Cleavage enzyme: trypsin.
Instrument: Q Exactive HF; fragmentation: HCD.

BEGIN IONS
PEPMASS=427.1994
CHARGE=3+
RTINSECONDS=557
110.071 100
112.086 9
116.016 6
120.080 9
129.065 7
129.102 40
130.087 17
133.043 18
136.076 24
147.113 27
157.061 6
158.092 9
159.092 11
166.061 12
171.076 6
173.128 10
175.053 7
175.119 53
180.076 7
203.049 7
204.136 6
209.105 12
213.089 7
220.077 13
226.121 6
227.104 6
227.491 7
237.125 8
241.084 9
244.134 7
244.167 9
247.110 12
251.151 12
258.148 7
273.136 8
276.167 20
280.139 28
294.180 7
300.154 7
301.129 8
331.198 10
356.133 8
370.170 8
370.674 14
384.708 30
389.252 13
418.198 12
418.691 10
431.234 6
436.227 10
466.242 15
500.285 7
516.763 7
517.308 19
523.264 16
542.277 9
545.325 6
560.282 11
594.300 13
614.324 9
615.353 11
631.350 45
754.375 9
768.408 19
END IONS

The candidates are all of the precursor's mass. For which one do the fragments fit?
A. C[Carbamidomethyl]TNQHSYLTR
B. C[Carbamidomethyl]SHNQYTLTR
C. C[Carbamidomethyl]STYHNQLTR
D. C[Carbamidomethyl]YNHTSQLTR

C
b and y ions matched: 4 for A, 5 for B, 10 for C and 5 for D.

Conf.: 99%
Ion assignments:
m/z 110.071: Imm-H
m/z 175.119: y1
m/z 631.350: y5
m/z 384.708: y6^2
m/z 136.076: Imm-Y
m/z 276.167: y2
m/z 517.308: y4
m/z 768.408: y6
m/z 133.043: a1
m/z 466.242: y7^2
m/z 220.077: a2
m/z 389.252: y3
m/z 560.282: y9^2
m/z 614.324: y5-NH3
m/z 158.092: y1-NH3
m/z 112.086: Imm-R-NH3
m/z 301.129: int(YH)
m/z 273.136: int(YH-CO)
m/z 500.285: y4-NH3
m/z 516.763: y8^2